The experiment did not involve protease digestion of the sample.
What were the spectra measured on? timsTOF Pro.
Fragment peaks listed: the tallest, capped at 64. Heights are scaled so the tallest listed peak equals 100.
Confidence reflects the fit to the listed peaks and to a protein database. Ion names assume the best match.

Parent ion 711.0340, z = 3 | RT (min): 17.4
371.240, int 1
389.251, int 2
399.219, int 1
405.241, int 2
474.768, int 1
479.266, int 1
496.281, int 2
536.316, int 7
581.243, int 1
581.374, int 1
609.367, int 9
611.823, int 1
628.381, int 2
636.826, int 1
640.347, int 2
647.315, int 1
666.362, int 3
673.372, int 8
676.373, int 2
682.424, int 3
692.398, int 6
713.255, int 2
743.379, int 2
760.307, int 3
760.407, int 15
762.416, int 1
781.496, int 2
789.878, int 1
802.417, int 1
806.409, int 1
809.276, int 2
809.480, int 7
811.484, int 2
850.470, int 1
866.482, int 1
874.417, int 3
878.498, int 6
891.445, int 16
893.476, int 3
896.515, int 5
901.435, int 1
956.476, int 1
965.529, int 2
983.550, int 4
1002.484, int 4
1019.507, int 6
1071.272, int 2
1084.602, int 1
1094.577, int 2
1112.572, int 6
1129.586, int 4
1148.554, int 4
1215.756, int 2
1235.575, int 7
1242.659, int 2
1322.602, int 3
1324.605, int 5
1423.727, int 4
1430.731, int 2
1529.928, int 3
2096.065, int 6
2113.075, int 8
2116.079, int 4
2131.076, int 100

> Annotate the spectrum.
y3+ (389.25); y4+ (536.32); y5+ (673.37); y6+ (760.41); y7+ (891.45); y8+ (1019.51); y9+ (1148.55); y10+ (1235.58); y11+ (1322.60); b4+ (496.28); b5+ (609.37); b7+ (809.48); b7++ (405.24); b8+ (896.52); b9+ (983.55); b10+ (1112.57); y6-NH3+ (743.38); y7-NH3+ (874.42); y8-NH3+ (1002.48); b4-NH3+ (479.27); b6-H2O+ (692.40); b8-H2O+ (878.50); b9-H2O+ (965.53); b10-H2O+ (1094.58); b11-H2O++ (611.82); b14-NH3++ (789.88); a3+ (371.24); a5+ (581.37); parent+ (2131.08)

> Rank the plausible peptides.
LREPITVSSEQMSHFRTL
Certainty: near certain, 99%

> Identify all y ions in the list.
y3, y4, y5, y6, y7, y8, y9, y10 and y11.

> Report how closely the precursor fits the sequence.
The deviation from the calculated m/z of 711.0370 is -4.2 ppm.

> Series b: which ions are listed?
b4, b5, b7, b8, b9 and b10.

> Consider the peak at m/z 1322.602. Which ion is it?
The peak at m/z 1322.602 is assigned to y11+, which represents the last 11 residues (SSEQMSHFRTL), charge 1+.